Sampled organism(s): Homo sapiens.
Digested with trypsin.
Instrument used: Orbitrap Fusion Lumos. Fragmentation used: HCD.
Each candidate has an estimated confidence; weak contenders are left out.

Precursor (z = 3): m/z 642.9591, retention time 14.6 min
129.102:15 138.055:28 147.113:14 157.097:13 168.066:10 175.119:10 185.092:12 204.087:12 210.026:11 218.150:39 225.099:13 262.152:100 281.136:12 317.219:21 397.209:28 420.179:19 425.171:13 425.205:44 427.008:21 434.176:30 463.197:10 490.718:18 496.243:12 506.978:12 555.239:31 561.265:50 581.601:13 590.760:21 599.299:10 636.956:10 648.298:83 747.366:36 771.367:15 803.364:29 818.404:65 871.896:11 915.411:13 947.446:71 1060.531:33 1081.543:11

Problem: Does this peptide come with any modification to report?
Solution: Yes, report oxidation on M6.

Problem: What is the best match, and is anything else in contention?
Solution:
1. PSHSSM(+15.99)SHLEAVSPSDSR: good

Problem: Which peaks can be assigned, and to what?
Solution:
* 175.12 = y_1
* 262.15 = y_2
* 561.27 = y_5
* 281.14 = y_5²⁺
* 648.30 = y_6
* 747.37 = y_7
* 818.40 = y_8
* 947.45 = y_9
* 1060.53 = y_10
* 599.30 = y_11²⁺
* 803.36 = y_15²⁺
* 871.90 = y_16²⁺
* 581.60 = y_16³⁺
* 915.41 = y_17²⁺
* 185.09 = b_2
* 434.18 = b_8²⁺
* 490.72 = b_9²⁺
* 555.24 = b_10²⁺
* 590.76 = b_11²⁺
* 771.37 = y_15-CH4SO²⁺
* 425.17 = b_8-H2O²⁺
* 157.10 = a_2
* 636.96 = parent-H2O³⁺
* 225.10 = SH internal